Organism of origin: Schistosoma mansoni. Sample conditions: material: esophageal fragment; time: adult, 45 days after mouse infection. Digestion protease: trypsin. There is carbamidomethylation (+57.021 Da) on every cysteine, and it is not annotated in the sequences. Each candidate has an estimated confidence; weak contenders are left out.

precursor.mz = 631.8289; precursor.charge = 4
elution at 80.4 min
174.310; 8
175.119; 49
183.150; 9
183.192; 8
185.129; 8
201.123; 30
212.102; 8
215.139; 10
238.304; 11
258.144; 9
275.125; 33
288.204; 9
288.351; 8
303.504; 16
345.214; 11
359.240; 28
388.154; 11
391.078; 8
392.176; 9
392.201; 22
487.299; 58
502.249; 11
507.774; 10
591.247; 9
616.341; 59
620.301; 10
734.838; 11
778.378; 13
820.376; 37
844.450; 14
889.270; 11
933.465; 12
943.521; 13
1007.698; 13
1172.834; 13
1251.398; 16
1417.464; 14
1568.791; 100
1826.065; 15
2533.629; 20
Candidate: HHMTIAEIYEKDLVDIEQAIR [99%]
Bond coverage: 11 of 20 | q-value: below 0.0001 | Protein match: Putative soluble NSF attachment protein (SNAP) (A0A3Q0KGK8) | Neutral mass: 2523.286 Da | Residues the ladder does not order: M3-I5, A6-E7, Y9-L13, D15-I16
Peak labels: 175.119 y1 | 185.129 int. IA | 215.139 int. TI | 258.144 int. EK | 275.125 b2 | 288.204 y2 | 359.240 y3 | 388.154 b3-H2O | 487.299 y4 | 616.341 y5 | 620.301 b5 | 820.376 b7 | 844.450 y7 | 933.465 b8 | 943.521 y8